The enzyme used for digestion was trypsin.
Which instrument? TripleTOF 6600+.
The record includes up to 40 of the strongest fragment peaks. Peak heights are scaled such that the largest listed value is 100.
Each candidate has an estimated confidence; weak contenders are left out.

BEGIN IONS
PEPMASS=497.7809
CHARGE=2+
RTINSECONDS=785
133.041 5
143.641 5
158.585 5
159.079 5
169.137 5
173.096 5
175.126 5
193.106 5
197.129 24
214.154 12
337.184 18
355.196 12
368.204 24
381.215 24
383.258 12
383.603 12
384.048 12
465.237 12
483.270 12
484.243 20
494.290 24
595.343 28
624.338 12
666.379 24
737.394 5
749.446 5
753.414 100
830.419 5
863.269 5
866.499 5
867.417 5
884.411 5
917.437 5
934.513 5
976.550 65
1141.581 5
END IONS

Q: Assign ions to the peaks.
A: {"381.22": "y3", "494.29": "y4", "595.34": "y5", "666.38": "y6", "753.41": "y7", "866.50": "y8", "368.20": "y7-H2O^2", "484.24": "b5-NH3", "214.15": "a2"}

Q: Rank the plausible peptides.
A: QISATLYAK
How sure: 0.99

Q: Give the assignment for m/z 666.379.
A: m/z 666.379 is assigned as y6, that is, the last 6 residues (ATLYAK), charge 1+.

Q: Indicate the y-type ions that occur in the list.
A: y3, y4, y5, y6, y7 and y8.

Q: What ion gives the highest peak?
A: The peak at m/z 753.414 is y7: the last 7 residues (SATLYAK), charge 1+.